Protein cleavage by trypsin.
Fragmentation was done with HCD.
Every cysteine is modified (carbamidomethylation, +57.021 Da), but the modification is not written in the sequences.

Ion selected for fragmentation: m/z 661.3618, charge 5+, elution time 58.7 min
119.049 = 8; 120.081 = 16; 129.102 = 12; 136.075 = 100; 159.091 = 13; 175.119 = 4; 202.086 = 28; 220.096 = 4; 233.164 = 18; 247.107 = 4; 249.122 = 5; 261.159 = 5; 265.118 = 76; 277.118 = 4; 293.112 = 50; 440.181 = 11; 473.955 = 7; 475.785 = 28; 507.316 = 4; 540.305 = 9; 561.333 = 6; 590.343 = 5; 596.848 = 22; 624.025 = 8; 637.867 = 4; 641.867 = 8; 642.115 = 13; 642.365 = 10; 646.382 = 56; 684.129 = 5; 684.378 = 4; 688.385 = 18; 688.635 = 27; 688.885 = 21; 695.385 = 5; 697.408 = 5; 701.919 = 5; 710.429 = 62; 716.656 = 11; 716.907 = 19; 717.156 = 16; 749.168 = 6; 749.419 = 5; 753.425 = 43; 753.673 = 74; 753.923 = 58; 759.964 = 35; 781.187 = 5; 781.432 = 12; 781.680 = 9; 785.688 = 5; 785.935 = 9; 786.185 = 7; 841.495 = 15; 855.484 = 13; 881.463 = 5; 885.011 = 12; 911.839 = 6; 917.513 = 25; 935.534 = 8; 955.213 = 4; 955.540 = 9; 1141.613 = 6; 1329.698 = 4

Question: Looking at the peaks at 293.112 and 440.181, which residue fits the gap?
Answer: Gap of 147.069 observed, consistent with residue mass 147.068 for phenylalanine (F).

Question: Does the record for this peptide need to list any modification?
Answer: Modifications to report: none.

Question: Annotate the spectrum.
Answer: 175.119 = y(1) | 475.785 = y(8)(2+) | 540.305 = y(9)(2+) | 596.848 = y(10)(2+) | 646.382 = y(11)(2+) | 710.429 = y(12)(2+) | 473.955 = y(12)(3+) | 759.964 = y(13)(2+) | 841.495 = y(14)(2+) | 561.333 = y(14)(3+) | 885.011 = y(15)(2+) | 590.343 = y(15)(3+) | 935.534 = y(16)(2+) | 624.025 = y(16)(3+) | 855.484 = y(23)(3+) | 917.513 = y(24)(3+) | 955.213 = y(25)(3+) | 293.112 = b(2) | 440.181 = b(3) | 697.408 = y(6)-NH3 | 637.867 = y(11)-NH3(2+) | 701.919 = y(12)-NH3(2+) | 265.118 = a(2) | 233.164 = internal FL-CO | 249.122 = internal EF-CO | 261.159 = internal FL | 277.118 = internal EF | 120.081 = F immonium | 136.075 = Y immonium | 159.091 = W immonium | 955.540 = y(25)(3+) M+1

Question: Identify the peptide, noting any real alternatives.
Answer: YEFLWGPRALAETSYVKVLEHVVRVNAR (confidence 99%)